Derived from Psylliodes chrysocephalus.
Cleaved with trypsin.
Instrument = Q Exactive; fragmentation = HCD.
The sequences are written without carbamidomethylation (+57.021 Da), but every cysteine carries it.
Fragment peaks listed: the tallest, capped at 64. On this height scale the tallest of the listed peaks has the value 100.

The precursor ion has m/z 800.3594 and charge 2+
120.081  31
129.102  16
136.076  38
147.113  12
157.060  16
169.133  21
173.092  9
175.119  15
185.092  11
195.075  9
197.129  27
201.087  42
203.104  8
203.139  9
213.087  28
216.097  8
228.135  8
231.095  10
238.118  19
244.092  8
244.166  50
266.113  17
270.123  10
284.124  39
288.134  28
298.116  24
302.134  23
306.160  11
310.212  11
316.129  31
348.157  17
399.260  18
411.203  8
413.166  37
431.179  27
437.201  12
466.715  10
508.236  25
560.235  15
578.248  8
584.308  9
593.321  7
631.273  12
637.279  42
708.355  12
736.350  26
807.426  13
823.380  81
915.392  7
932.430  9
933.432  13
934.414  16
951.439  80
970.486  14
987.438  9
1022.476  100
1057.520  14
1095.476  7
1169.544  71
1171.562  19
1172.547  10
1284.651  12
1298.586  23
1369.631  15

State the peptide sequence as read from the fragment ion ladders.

With m/z 800.3594 and charge 2+, the precursor has a neutral mass of 1598.704 Da.

y series from the C-terminal end, starting value H2O + H+ (19.018):
y1 175.119: +156.101 = R
y2 306.160: +131.041 = M
y3 437.201: +131.041 = M
y4 508.236: +71.035 = A
y5 637.279: +129.043 = E
y6 736.350: +99.071 = V
y7 823.380: +87.030 = S
y8 951.439: +128.059 = Q
y9 1022.476: +71.037 = A
y10 1169.544: +147.068 = F
y11 1298.586: +129.042 = E
y12 1369.631: +71.045 = A
MH+ minus the last y ion: 230.08 = a gap consistent with E + T

Reading from the N-terminal end, the b series starts at a proton (1.007):
b2 231.095: +230.088 = a gap consistent with E + T
b3 302.134: +71.039 = A
b4 431.179: +129.045 = E
b5 578.248: +147.069 = F

These steps get as far as [gap 230.088]AEFAQSVEAMMR, leaving the gaps open.

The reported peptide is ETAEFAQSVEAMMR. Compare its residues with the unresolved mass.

ET accounts for the 230.088 gap (calc. 230.090).
Total: 1598.707 Da calculated, 1598.704 Da from the precursor.

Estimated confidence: 99%
Fragment matches: y9 at 1022.476; y7 at 823.380; y8 at 951.439; y10 at 1169.544; y5 at 637.279; internal-AE at 201.087; b3-H2O at 284.124; b4-H2O at 413.166; Imm-F at 120.081; b2-H2O at 213.087; b4 at 431.179; y6 at 736.350; y4 at 508.236; y11 at 1298.586; b3 at 302.134; internal-AEF at 348.157; y8-NH3 at 934.414; b5-H2O at 560.235; y12 at 1369.631; y1 at 175.119; y8-H2O at 933.432; y3 at 437.201; b6-H2O at 631.273; y2 at 306.160; b2 at 231.095; internal-TA at 173.092; a2 at 203.104; b5 at 578.248; internal-QS at 216.097